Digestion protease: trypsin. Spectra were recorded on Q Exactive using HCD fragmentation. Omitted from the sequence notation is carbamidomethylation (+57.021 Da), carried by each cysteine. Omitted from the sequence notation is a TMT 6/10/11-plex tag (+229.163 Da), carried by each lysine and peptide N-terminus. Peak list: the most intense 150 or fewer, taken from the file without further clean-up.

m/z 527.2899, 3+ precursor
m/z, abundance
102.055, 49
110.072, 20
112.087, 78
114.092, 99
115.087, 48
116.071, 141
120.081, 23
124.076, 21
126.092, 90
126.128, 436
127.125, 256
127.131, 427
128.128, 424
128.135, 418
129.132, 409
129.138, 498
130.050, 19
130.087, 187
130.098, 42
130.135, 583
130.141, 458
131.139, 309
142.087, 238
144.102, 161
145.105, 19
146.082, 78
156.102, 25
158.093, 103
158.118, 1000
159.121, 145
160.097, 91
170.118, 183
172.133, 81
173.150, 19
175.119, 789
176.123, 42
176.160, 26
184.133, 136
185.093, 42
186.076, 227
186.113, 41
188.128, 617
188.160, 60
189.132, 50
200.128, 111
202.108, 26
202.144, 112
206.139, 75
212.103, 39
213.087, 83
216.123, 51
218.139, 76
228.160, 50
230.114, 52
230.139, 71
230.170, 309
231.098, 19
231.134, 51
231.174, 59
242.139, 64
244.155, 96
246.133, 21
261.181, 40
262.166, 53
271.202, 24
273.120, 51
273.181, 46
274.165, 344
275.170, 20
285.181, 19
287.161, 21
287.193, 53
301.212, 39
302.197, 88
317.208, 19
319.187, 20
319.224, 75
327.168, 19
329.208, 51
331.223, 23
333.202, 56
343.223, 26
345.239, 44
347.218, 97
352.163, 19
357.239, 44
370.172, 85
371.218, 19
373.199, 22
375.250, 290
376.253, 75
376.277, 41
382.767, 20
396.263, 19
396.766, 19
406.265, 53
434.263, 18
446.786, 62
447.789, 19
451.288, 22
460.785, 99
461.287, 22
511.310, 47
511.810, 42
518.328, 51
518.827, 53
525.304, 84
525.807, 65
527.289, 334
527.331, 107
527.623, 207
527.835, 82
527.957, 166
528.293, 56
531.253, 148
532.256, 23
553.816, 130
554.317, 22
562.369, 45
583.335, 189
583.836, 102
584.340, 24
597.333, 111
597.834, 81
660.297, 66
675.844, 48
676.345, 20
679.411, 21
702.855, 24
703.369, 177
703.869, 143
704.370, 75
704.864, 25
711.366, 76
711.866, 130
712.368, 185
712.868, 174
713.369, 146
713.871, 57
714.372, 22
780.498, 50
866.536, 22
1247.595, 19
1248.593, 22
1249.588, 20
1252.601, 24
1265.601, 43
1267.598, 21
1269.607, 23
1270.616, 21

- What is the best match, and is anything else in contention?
  GFKEEGSPDR 0.99

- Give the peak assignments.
  102.055 Imm-E
112.087 Imm-R-NH3
120.081 Imm-F
126.128 tag reporter
127.125 tag reporter
127.131 tag reporter
128.128 tag reporter
128.135 tag reporter
129.132 tag reporter
129.138 tag reporter
130.135 tag reporter
130.141 tag reporter
131.139 tag reporter
158.093 y1-NH3
175.119 y1
176.123 y1 M+1
230.170 whole tag
231.174 whole tag M+1
273.120 y2-NH3
287.193 b1
370.172 y3-NH3
396.263 b3++
396.766 b3++ M+1
406.265 a2
434.263 b2
460.785 b4++
461.287 b4++ M+1
525.304 b5++
525.807 b5++ M+1
527.289 p+++
527.623 p+++ M+1
527.957 p+++ M+2
528.293 p+++ M+3
531.253 y5
532.256 y5 M+1
553.816 b6++
554.317 b6++ M+1
597.333 b7++
597.834 b7++ M+1
660.297 y6
703.369 b9++
703.869 b9++ M+1
704.370 b9++ M+2